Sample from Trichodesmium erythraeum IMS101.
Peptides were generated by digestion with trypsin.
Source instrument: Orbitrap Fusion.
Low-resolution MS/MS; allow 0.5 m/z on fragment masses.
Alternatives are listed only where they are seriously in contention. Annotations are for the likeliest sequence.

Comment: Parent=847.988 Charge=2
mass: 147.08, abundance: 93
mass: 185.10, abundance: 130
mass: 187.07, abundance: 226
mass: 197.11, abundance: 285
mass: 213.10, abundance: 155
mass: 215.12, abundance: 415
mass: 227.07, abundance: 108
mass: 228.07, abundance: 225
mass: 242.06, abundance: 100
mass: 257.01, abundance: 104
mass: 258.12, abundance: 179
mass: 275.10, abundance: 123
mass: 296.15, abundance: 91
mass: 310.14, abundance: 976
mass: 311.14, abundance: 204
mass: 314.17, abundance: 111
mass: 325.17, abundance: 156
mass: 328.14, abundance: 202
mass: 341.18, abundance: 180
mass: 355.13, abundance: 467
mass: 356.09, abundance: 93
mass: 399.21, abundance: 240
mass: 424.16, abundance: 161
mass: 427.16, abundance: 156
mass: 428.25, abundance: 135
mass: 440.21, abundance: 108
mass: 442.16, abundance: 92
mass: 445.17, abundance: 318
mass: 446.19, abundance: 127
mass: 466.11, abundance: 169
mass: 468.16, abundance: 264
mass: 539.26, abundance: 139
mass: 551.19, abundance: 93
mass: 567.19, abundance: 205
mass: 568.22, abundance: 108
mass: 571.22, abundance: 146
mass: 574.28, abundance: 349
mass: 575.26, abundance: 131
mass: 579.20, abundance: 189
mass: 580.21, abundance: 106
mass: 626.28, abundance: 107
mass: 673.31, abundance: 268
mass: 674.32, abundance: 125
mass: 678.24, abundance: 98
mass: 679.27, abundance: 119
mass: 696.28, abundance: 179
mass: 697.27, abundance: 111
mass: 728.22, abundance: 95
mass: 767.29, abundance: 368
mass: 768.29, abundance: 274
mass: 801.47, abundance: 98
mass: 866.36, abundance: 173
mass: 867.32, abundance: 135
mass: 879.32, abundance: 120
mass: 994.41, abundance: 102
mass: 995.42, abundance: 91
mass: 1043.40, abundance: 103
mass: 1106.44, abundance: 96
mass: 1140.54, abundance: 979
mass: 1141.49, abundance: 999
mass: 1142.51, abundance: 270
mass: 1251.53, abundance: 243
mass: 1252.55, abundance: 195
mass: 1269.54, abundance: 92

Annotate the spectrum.
y1 (147.08), y2 (275.10), y4 (445.17), y5 (574.28), y6 (673.31), y9 (1043.40), y10 (1140.54), b2 (215.12), b3 (328.14), y2-H2O (257.01), y2-NH3 (258.12), b2-H2O (197.11), b3-H2O (310.14), a2 (187.07), a4 (399.21), b4 or y4-H2O (427.16), y4 isotope (446.19), y5 isotope (575.26), y6 isotope (674.32)

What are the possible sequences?
LTIVQPEQIVEAVQK (confidence 99%)

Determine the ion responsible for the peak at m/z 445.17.
The ion y4 gives the peak at m/z 445.17; it corresponds to the last 4 residues (AVQK), charge 1+.